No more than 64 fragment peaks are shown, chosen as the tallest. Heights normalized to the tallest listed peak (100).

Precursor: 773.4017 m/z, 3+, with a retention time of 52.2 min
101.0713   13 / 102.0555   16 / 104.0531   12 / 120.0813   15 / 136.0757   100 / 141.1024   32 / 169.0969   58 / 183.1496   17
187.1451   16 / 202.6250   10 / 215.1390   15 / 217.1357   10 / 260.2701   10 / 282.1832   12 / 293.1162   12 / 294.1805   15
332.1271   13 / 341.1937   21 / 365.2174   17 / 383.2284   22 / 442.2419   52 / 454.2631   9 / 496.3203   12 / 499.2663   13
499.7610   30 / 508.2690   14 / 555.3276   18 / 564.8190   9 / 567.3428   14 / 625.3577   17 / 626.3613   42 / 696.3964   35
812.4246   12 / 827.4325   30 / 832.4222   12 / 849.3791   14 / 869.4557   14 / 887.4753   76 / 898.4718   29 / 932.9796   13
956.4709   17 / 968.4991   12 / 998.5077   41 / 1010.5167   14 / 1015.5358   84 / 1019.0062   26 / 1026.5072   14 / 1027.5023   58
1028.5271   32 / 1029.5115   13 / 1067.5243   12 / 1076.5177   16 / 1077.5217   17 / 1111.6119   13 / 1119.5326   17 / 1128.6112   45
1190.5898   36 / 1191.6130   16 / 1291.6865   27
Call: APITALEMAEYIQNFALTGHK 98%
Mods: none
Error: +2.4 ppm
Matched intensity: 80%
Cleavages seen: 16 of 20
Species: Cellulophaga lytica
Order not shown by the fragments: A1-P2, N14-F15, G19-K21
Peak identities: 101.0713 imm Q | 102.0555 imm E | 104.0531 imm M | 120.0813 imm F | 136.0757 imm Y | 141.1024 a2 | 169.0969 b2 | 187.1451 internal-IT-CO | 215.1390 internal-IT | 282.1832 b3 | 293.1162 internal-EY | 332.1271 internal-EMA | 341.1937 y3 | 365.2174 b4-H2O | 383.2284 b4 | 442.2419 y4 | 454.2631 b5 | 499.2663 y9-H2O^2 | 499.7610 y9-NH3^2 | 508.2690 y9^2 | 555.3276 y5 | 564.8190 y10^2 | 567.3428 b6 | 625.3577 internal-PITALE | 626.3613 y6 | 696.3964 b7 | 827.4325 b8 | 869.4557 y8-H2O | 887.4753 y8 | 898.4718 b9 | 932.9796 y16^2 | 968.4991 y17^2 | 998.5077 y9-NH3 | 1015.5358 y9 | 1019.0062 y18^2 | 1027.5023 b10 | 1077.5217 b20-H2O^2 | 1128.6112 y10 | 1190.5898 b11 | 1291.6865 y11

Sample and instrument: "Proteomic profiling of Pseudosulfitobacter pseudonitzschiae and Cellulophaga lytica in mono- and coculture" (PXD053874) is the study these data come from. Organisms in this study: Cellulophaga lytica and Pseudosulfitobacter pseudonitzschiae. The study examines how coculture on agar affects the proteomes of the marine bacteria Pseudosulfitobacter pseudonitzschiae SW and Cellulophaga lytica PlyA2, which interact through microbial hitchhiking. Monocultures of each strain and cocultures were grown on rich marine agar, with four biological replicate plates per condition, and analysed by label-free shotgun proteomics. Conditions of this sample: material: cells from agar colonies; medium: RMAR agar (1.2% agar). Proteins were digested with trypsin. Fragmentation was carried out by HCD, with Orbitrap Exploris 480 as the instrument.